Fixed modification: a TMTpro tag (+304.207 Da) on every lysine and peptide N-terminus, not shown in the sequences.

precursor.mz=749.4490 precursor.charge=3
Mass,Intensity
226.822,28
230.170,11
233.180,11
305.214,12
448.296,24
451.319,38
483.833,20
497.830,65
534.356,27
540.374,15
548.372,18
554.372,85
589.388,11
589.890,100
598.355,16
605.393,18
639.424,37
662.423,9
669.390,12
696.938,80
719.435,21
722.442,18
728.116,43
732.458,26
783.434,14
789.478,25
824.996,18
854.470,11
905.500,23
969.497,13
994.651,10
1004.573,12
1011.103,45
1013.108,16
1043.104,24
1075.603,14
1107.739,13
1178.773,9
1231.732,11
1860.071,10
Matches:
1. KGTVIAVDANAM(ox)K (prob. 99%)
Chemical formula: C80[13C]21H175N19[15N]6O28S
Theoretical neutral mass: 2245.3286 Da
Precursor mass error: -1.5 ppm
Backbone bonds with an ion: 10 of 12
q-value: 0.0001
From protein: Large ribosomal subunit protein uL24 (rplX, Q6MPB7)
Location: 22-34
Residues the ladder does not order: K1-T3
Peak annotations:
451.319 → y1
598.355 → y2
669.390 → y3
783.434 → y4
854.470 → y5
969.497 → y6
448.296 → b3(2+)
994.651 → b4
497.830 → b4(2+)
1107.739 → b5
554.372 → b5(2+)
1178.773 → b6
589.890 → b6(2+)
639.424 → b7(2+)
696.938 → b8(2+)
732.458 → b9(2+)
789.478 → b10(2+)
824.996 → b11(2+)
534.356 → y2-CH4SO
605.393 → y3-CH4SO
719.435 → y4-CH4SO
905.500 → y6-CH4SO
1004.573 → y7-CH4SO
1075.603 → y8-CH4SO
728.116 → precursor-CH4SO(3+)
305.214 → intact tag

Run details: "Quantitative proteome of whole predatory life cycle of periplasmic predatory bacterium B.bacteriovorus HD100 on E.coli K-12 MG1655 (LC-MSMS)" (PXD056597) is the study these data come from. Biological source: Bdellovibrio bacteriovorus HD100. Proteins were proteolysed with trypsin. Acquisition was done on Orbitrap Fusion Lumos.